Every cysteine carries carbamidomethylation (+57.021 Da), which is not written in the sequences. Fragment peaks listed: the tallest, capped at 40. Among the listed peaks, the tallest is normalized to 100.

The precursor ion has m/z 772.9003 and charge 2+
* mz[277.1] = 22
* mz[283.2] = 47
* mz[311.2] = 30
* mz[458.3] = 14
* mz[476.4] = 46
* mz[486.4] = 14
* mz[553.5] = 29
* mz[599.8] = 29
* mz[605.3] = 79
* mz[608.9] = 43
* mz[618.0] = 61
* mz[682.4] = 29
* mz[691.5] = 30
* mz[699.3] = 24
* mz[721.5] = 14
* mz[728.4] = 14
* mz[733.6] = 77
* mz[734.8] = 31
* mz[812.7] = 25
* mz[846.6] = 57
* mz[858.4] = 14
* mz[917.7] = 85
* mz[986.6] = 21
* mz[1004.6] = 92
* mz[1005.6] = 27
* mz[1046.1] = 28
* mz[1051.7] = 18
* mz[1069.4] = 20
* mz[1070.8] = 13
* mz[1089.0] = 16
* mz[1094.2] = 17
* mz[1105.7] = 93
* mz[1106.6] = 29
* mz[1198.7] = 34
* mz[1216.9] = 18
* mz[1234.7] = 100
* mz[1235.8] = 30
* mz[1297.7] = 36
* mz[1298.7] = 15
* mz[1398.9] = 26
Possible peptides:
  YFETSALKEEVTK (prob. 0.99)
Calculated monoisotopic mass: 1543.7770 Da
Explained intensity: 77%
Bond coverage: 11 of 12
From protein: Microtubule-associated protein (MAP2, F1MEW3)
Position in protein: 740-752
Observed mass: 1543.786 Da
Residues the ladder does not order: T12-K13
Explained peaks: 476.4 y4+ | 605.3 y5+ | 733.6 y6+ | 846.6 y7+ | 917.7 y8+ | 1004.6 y9+ | 1105.7 y10+ | 553.5 y10++ | 1234.7 y11+ | 618.0 y11++ | 691.5 y12++ | 311.2 b2+ | 699.3 b6+ | 1198.7 b10+ | 599.8 b10++ | 1297.7 b11+ | 986.6 y9-H2O+ | 1051.7 b9-H2O+ | 283.2 a2+ | 682.4 y12-H2O++ or b6-NH3+ | 1005.6 y9+ 13C | 1106.6 y10+ 13C | 1235.8 y11+ 13C | 1298.7 b11+ 13C

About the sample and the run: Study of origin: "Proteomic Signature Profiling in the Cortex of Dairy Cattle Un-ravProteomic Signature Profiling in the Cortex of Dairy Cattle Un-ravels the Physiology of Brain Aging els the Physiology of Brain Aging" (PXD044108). organism=Bos taurus. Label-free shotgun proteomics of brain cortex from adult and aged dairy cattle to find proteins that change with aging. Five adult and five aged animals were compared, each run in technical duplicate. Protease used: trypsin. How were the spectra acquired? On LTQ Orbitrap, using CID. The fragment scans are low resolution (about ±0.5 m/z).